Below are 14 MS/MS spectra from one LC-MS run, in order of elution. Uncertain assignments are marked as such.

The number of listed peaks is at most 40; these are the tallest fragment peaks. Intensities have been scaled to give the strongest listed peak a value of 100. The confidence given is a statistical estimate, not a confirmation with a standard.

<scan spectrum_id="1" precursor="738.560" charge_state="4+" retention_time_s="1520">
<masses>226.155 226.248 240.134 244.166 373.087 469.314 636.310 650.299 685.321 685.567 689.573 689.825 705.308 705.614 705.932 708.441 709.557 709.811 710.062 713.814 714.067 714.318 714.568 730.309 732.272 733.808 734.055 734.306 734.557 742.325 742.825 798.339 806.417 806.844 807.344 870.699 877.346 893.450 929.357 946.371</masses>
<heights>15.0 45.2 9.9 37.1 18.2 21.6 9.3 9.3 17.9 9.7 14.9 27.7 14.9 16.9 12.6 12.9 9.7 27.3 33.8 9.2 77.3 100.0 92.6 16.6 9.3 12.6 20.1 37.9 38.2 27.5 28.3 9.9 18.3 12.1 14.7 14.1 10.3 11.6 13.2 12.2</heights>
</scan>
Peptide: KESGSTDGDS[Phospho]PTEKDAGDSNSGLS[Phospho]PKPK
Probability correct: 0.85
Not ruled out: anything else (confidence 0.15)
Interpreted peaks: precursor-H3PO4⁴⁺ iso1 at 714.318 | precursor-H3PO4⁴⁺ iso2 at 714.568 | precursor-H3PO4⁴⁺ at 714.067 | precursor-NH3⁴⁺ iso1 at 734.557 | precursor-NH3⁴⁺ at 734.306 | y2 at 244.166 | y4 at 469.314 | precursor-H2O⁴⁺ at 734.055 | y7 at 806.417 | y2-H2O at 226.155 | b7 at 705.308 | b18²⁺ at 929.357 | y7-H3PO4 at 708.441 | b10-H3PO4 at 946.371 | y8 at 893.450 | b9 at 877.346 | b2-H2O at 240.134 | y5 at 636.310

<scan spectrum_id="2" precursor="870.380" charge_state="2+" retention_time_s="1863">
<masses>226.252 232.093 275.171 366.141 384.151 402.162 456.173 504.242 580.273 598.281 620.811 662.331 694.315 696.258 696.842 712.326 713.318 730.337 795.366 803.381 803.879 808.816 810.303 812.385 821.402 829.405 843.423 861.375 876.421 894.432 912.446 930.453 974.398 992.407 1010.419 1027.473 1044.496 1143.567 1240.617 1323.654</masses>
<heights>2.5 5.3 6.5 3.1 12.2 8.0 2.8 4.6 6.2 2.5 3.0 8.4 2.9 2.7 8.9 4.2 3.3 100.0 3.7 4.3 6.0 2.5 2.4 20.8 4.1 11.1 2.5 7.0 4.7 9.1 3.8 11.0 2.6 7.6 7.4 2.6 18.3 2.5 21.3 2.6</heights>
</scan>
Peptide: SGSST[Phospho]PVNTVPENDGAK
Probability correct: 0.95
Interpreted peaks: y7 at 730.337 | y12 at 1240.617 | y8-NH3 at 812.385 | y10 at 1044.496 | y8 at 829.405 | y9 at 930.453 | y13-H3PO4²⁺ at 662.331 | b5-H3PO4 at 402.162 | b10-H2O at 992.407 | b10 at 1010.419 | precursor-H2O²⁺ at 861.375 | y3 at 275.171 | b3 at 232.093 | y5 at 504.242 | b8-H3PO4 at 712.326 | b10-H3PO4 at 912.446 | y12²⁺ at 620.811 | int PEND at 456.173 | b7 at 696.258 | y13-H3PO4 at 1323.654 | y10-NH3 at 1027.473 | y11 at 1143.567 | b7-H3PO4 at 598.281 | b8 at 810.303

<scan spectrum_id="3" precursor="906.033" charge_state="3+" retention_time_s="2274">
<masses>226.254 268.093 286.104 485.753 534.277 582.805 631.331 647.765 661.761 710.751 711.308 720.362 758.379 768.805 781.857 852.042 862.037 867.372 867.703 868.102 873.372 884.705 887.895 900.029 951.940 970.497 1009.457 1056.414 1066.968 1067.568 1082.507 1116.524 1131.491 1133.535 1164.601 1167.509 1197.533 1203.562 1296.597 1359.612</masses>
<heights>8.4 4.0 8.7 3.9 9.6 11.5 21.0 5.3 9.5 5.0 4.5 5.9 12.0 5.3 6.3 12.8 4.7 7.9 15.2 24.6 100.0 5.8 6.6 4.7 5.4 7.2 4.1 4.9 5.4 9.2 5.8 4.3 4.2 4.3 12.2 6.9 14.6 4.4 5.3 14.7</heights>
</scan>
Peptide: S[Phospho]SEAEDDKPDEHVDSSTSPM[Oxidation]LSEK
Probability correct: 0.45
Not ruled out: SS[Phospho]EAEDDKPDEHVDSSTSPM[Oxidation]LSEK (confidence 0.45)
Same sequence; the site is what is uncertain.
Interpreted peaks, taking the likeliest candidate: precursor-H3PO4³⁺ at 873.372 | y11 at 1197.533 | b12-H3PO4²⁺ at 661.761 | b3-H3PO4 at 286.104 | y16²⁺ at 887.895 | y14²⁺ at 781.857 | y6 at 720.362 | precursor-CH4SO³⁺ at 884.705 | y10 at 1082.507 | y19²⁺ at 1066.968 | y17²⁺ at 951.940 | b14-H3PO4²⁺ at 768.805 | y12 at 1296.597 | b12²⁺ at 710.751 | b10-H3PO4 at 1056.414 | precursor-H2O³⁺ at 900.029 | y11-CH4SO at 1133.535 | y20²⁺ at 1131.491 | y18²⁺ at 1009.457

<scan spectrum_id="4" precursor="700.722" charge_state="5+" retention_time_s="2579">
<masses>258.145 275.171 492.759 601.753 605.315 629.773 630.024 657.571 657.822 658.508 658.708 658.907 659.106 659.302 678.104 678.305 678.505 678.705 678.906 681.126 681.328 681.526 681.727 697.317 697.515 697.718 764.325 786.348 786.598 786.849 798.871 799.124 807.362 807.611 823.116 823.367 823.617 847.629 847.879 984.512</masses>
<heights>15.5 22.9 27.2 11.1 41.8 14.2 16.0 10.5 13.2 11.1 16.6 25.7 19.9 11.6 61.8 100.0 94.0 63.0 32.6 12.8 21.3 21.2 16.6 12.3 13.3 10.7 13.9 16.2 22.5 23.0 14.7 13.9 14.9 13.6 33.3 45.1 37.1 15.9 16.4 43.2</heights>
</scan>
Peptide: LPFGGSM[Oxidation]S[Phospho]PHQPQQHQYHHPQPQQQIDQK
Probability correct: 0.35
Not ruled out: LPFGGSM[Oxidation]SPHQPQQHQY[Phospho]HHPQPQQQIDQK (confidence 0.15); LPFGGS[Phospho]M[Oxidation]SPHQPQQHQYHHPQPQQQIDQK (confidence 0.10); anything else (confidence 0.40)
Same sequence; the site is what is uncertain.
Interpreted peaks, taking the likeliest candidate: y28⁵⁺ iso1 at 678.305 | y28⁵⁺ iso2 at 678.505 | y28⁵⁺ iso3 at 678.705 | y28⁵⁺ at 678.104 | y8 at 984.512 | y10²⁺ at 605.315 | y8²⁺ at 492.759 | y2 at 275.171 | precursor-H3PO4⁵⁺ iso1 at 681.328 | precursor-H3PO4⁵⁺ iso2 at 681.526 | precursor-H3PO4⁵⁺ iso3 at 681.727 | y2-NH3 at 258.145 | b19³⁺ at 764.325 | precursor-NH3⁵⁺ iso1 at 697.515 | precursor-H3PO4⁵⁺ at 681.126 | precursor-NH3⁵⁺ at 697.317 | precursor-NH3⁵⁺ iso2 at 697.718

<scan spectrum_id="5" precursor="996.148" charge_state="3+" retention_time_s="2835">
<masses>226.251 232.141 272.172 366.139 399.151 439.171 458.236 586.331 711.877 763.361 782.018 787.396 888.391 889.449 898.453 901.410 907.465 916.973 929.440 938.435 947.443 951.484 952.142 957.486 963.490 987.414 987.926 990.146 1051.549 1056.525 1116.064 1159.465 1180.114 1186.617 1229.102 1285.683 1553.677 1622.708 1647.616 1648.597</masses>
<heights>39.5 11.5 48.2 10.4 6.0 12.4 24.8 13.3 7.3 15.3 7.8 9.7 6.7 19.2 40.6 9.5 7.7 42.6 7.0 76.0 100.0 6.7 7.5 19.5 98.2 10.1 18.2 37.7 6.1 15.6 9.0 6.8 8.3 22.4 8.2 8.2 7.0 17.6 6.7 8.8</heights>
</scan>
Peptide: EASELKESLS[Phospho]PGQQHVSQNTAVKPEGR
Probability correct: 0.85
Not ruled out: anything else (confidence 0.15)
Interpreted peaks: precursor-H3PO4³⁺ at 963.490 | y17²⁺ at 916.973 | precursor-H2O³⁺ at 990.146 | y4 at 458.236 | y11 at 1186.617 | b10-H3PO4 at 1056.525 | y5 at 586.331 | y2 at 232.141 | y21-H3PO4²⁺ at 1116.064 | y22-H3PO4²⁺ at 1180.114 | y22²⁺ at 1229.102 | y12 at 1285.683 | y13²⁺ at 711.877 | y18-H3PO4²⁺ at 951.484 | y20-H3PO4²⁺ at 1051.549 | b4-H2O at 399.151

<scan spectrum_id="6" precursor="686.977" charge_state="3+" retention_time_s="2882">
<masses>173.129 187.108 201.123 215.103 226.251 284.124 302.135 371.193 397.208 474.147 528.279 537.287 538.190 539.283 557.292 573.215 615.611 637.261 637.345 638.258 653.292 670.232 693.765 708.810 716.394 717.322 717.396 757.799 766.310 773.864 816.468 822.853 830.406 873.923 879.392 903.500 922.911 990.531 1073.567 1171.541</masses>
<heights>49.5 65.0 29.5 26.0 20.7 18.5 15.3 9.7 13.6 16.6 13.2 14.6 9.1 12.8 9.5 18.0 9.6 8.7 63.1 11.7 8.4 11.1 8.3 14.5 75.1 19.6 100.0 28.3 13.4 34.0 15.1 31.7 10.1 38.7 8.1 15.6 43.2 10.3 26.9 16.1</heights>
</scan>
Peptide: DVSLLQQEEGNSSSSS[Phospho]RR
Probability correct: 0.20
Not ruled out: DVSLLQQEEGNSSSS[Phospho]SRR (confidence 0.15); DVSLLQQEEGNSSS[Phospho]SSRR (confidence 0.15); DVSLLQQEEGNS[Phospho]SSSSRR (confidence 0.15); anything else (confidence 0.35)
Same sequence; the site is what is uncertain.
Interpreted peaks, taking the likeliest candidate: a2 at 187.108 | int SL-CO at 173.129 | y16²⁺ at 922.911 | y16-H3PO4²⁺ at 873.923 | y14-H3PO4²⁺ at 773.864 | y14²⁺ at 822.853 | int SL at 201.123 | y13-NH3²⁺ at 757.799 | b2 at 215.103 | y13-H3PO4²⁺ at 717.322 | b3-H2O at 284.124 | b3 at 302.135 | b4-H2O at 397.208 | y13²⁺ at 766.310 | y11²⁺ at 638.258 | y15-H3PO4²⁺ at 830.406 | y16³⁺ at 615.611 | y12-H3PO4²⁺ at 653.292 | y12-NH3²⁺ at 693.765 | y15²⁺ at 879.392

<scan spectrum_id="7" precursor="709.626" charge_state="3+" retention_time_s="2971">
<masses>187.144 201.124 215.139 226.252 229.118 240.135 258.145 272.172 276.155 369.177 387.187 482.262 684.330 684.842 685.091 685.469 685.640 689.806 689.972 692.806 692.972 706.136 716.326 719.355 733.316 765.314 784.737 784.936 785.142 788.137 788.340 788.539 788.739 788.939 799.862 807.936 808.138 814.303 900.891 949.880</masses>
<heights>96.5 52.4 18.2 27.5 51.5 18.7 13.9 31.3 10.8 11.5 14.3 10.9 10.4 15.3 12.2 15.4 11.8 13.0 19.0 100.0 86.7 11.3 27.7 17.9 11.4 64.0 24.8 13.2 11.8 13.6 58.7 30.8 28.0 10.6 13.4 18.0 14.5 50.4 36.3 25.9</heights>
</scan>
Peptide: VEGTLPSYM[Oxidation]QAS[Phospho]DGRS[Phospho]PR
Probability correct: 0.35
Not ruled out: VEGTLPS[Phospho]YM[Oxidation]QASDGRS[Phospho]PR (confidence 0.15); anything else (confidence 0.50)
Same sequence; the site is what is uncertain.
Interpreted peaks, taking the likeliest candidate: y13-H3PO4²⁺ at 765.314 | a2 at 201.124 | b2 at 229.118 | y13²⁺ at 814.303 | y16-H3PO4²⁺ at 900.891 | y2 at 272.172 | y16²⁺ at 949.880 | b4 at 387.187 | a3 at 258.145 | b4-H2O at 369.177 | b5-H2O at 482.262

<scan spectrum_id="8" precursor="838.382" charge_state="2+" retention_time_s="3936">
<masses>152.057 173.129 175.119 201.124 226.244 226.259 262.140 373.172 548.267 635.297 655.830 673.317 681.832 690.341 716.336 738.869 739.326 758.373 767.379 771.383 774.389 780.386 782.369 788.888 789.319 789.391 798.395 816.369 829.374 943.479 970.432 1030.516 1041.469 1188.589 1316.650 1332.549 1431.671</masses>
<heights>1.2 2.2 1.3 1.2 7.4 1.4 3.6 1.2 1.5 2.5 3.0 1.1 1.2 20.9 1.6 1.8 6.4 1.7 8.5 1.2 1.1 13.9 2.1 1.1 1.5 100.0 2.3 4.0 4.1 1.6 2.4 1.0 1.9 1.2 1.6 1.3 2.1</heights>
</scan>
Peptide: TPS[Phospho]RLAGMFSGTQDK
Probability correct: 0.99
Interpreted peaks: precursor-H3PO4²⁺ at 789.391 | y13-H3PO4²⁺ at 690.341 | y13²⁺ at 739.326 | precursor-H2O²⁺ at 829.374 | y2 at 262.140 | y12²⁺ at 655.830 | b5 at 635.297 | y9 at 970.432 | b14-H3PO4 at 1431.671 | y7 at 782.369 | b9 at 1041.469 | y14-H3PO4²⁺ at 738.869 | b14-H3PO4²⁺ at 716.336 | b13-H3PO4 at 1316.650 | b9-H3PO4 at 943.479 | y5 at 548.267 | y3-NH3 at 373.172 | b12-H3PO4 at 1188.589 | b10-H3PO4 at 1030.516

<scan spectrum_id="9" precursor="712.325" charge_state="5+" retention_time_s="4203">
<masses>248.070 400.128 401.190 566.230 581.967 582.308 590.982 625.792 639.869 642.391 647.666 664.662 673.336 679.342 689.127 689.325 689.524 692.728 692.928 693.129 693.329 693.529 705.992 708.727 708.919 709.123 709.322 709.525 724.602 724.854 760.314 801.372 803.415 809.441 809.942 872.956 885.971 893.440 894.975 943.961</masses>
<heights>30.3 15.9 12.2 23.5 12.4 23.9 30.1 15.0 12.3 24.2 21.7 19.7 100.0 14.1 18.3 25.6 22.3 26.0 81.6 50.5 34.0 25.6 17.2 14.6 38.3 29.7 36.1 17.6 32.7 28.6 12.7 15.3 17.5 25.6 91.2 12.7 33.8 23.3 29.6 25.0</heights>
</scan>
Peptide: none found

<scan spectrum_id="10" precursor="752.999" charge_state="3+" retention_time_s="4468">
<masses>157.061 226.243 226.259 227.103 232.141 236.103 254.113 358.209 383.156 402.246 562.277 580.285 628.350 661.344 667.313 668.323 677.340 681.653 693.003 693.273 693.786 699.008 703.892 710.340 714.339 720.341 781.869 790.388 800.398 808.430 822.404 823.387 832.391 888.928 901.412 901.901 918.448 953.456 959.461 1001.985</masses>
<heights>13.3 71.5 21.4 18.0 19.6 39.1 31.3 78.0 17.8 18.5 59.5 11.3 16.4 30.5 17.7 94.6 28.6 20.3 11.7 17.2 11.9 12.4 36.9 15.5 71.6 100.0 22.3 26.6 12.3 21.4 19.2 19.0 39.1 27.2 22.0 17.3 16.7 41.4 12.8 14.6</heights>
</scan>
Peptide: SS[Phospho]PELTNM[Oxidation]LSAAHSVYDPNK
Probability correct: 0.45
Not ruled out: S[Phospho]SPELTNM[Oxidation]LSAAHSVYDPNK (confidence 0.45)
Same sequence; the site is what is uncertain.
Interpreted peaks, taking the likeliest candidate: precursor-H3PO4³⁺ at 720.341 | y18³⁺ at 668.323 | y3 at 358.209 | y17²⁺ at 953.456 | y15²⁺ at 832.391 | b3-H3PO4 at 254.113 | y16²⁺ at 888.928 | y14²⁺ at 781.869 | b17-H3PO4²⁺ at 901.412 | y7 at 822.404 | y15-H2O²⁺ at 823.387 | b4-H3PO4 at 383.156 | y18²⁺ at 1001.985 | b2-H3PO4 at 157.061 | y8 at 959.461 | y15-CH4SO²⁺ at 800.398

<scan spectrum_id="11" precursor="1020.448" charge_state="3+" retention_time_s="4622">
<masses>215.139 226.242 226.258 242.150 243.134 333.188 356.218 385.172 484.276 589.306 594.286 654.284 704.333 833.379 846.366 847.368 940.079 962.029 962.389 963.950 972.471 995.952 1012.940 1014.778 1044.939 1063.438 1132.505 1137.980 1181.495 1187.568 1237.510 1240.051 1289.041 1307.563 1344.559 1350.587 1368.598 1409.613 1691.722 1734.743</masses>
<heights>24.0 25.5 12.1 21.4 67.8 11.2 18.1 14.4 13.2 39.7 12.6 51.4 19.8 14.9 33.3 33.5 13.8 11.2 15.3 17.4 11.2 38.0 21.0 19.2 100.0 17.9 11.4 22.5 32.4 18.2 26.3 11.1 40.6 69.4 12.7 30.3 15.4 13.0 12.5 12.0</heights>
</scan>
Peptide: VNDQYGRS[Phospho]PASLPDATPFTDGGGGGGGDTGR
Probability correct: 0.50
Not ruled out: VNDQY[Phospho]GRSPASLPDATPFTDGGGGGGGDTGR (confidence 0.10); anything else (confidence 0.40)
Same sequence; the site is what is uncertain.
Interpreted peaks, taking the likeliest candidate: y15 at 1307.563 | y15²⁺ at 654.284 | y11 at 847.368 | y19²⁺ at 846.366 | b12-H2O at 1350.587 | b11-H2O at 1237.510 | precursor-NH3³⁺ at 1014.778 | y13 at 1063.438 | b12 at 1368.598 | y12 at 962.389 | int PDAT at 385.172 | y19 at 1691.722 | b16-H2O at 1734.743 | y3 at 333.188

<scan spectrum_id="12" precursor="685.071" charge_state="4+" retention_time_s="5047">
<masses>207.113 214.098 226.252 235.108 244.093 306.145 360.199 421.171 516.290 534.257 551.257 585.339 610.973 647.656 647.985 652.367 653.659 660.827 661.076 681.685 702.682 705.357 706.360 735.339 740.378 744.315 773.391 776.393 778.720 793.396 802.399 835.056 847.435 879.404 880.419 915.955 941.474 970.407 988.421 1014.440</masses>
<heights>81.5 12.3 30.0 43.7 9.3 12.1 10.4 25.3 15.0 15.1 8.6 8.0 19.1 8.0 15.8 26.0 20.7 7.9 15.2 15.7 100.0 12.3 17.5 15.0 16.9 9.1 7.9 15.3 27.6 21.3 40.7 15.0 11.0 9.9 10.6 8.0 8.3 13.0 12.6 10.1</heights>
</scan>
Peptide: SFADIFQADM[Oxidation]GHPVVQQPSRPAS[Phospho]R
Probability correct: 0.60
Not ruled out: SFADIFQADM[Oxidation]GHPVVQQPS[Phospho]RPASR (confidence 0.30)
Same sequence; the site is what is uncertain.
Interpreted peaks, taking the likeliest candidate: a2 at 207.113 | b2 at 235.108 | y12-H3PO4²⁺ at 652.367 | b4 at 421.171 | b5 at 534.257 | y22³⁺ at 835.056 | y19³⁺ at 735.339 | b3 at 306.145 | b8 at 880.419 | y17-H3PO4²⁺ at 915.955

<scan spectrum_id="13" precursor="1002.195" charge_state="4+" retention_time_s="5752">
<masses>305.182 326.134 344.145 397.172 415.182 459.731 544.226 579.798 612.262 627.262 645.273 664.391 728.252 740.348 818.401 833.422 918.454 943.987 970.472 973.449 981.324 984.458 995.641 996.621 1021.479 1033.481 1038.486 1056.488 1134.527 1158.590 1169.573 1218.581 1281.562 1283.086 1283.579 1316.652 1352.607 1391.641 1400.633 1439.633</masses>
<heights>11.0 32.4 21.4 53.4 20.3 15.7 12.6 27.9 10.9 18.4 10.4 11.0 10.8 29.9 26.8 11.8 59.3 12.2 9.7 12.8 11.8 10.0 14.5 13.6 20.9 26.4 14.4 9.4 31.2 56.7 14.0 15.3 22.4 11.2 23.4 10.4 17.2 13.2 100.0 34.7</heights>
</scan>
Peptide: [Acetyl]-AETAETINTTISS[Phospho]PPPESESSTTISAM[Oxidation]TDPTSQEAASK
Probability correct: 0.55
Not ruled out: [Acetyl]-AETAETINTT[Phospho]ISSPPPESESSTTISAM[Oxidation]TDPTSQEAASK (confidence 0.10); [Acetyl]-AETAETINTTIS[Phospho]SPPPESESSTTISAM[Oxidation]TDPTSQEAASK (confidence 0.05); anything else (confidence 0.30)
Same sequence; the site is what is uncertain.
Interpreted peaks, taking the likeliest candidate: y9 at 918.454 | b4-H2O at 397.172 | y14 at 1439.633 | b3-H2O at 326.134 | y11 at 1134.527 | b7-H2O at 740.348 | y10 at 1033.481 | y25²⁺ iso1 at 1283.579 | y12 at 1281.562 | b3 at 344.145 | b4 at 415.182 | b6-H2O at 627.262 | y13 at 1352.607 | y9²⁺ at 459.731 | b11-H2O at 1169.573 | b9 at 973.449 | b5 at 544.226 | y25²⁺ at 1283.086 | y3 at 305.182 | b6 at 645.273 | b10-H2O at 1056.488

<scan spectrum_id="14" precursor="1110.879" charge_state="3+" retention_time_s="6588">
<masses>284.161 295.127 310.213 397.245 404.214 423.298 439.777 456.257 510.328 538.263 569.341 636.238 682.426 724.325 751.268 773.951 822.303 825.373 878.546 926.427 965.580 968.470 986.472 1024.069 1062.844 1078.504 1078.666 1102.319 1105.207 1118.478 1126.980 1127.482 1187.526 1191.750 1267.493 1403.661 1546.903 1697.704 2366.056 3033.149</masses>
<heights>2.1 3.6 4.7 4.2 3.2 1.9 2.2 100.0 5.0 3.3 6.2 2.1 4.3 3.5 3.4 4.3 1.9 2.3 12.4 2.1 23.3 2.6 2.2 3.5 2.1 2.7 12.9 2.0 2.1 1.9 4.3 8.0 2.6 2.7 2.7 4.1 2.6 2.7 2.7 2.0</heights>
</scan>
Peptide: S[Phospho]QSGPVDATTSSSPLSDSPSGNLISPVLIPPSR
Probability correct: 0.55
Not ruled out: SQS[Phospho]GPVDATTSSSPLSDSPSGNLISPVLIPPSR (confidence 0.35)
Same sequence; the site is what is uncertain.
Interpreted peaks, taking the likeliest candidate: y4 at 456.257 | y9 at 965.580 | y10 at 1078.666 | y8 at 878.546 | y5 at 569.341 | int PVL at 310.213 | y6 at 682.426 | y15²⁺ at 773.951 | int ISPV at 397.245 | b8-H3PO4 at 724.325 | b7 at 751.268 | b6-H3PO4 at 538.263 | b24 at 2366.056 | b13-H2O at 1267.493 | y11 at 1191.750 | b17 at 1697.704 | b13-H3PO4 at 1187.526 | y15 at 1546.903 | b9-H3PO4 at 825.373 | y8²⁺ at 439.777 | int SPV at 284.161 | precursor-NH3³⁺ at 1105.207 | b6 at 636.238 | b10-H3PO4 at 926.427 | b8 at 822.303 | int PVLI at 423.298

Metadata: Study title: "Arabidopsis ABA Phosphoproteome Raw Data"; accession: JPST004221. Source species: Arabidopsis thaliana. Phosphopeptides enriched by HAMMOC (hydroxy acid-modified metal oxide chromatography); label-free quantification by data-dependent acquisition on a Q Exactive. Recorded for this sample: strain: Col-0; genotype: wild type; material: shoot; treatment: abscisic acid (ABA); dose: 50 µM; time: 90 min; extract: phosphopeptide enrichment (HAMMOC). Enzyme used for proteolysis: trypsin. Tandem mass spectra were obtained on Q Exactive by means of HCD fragmentation.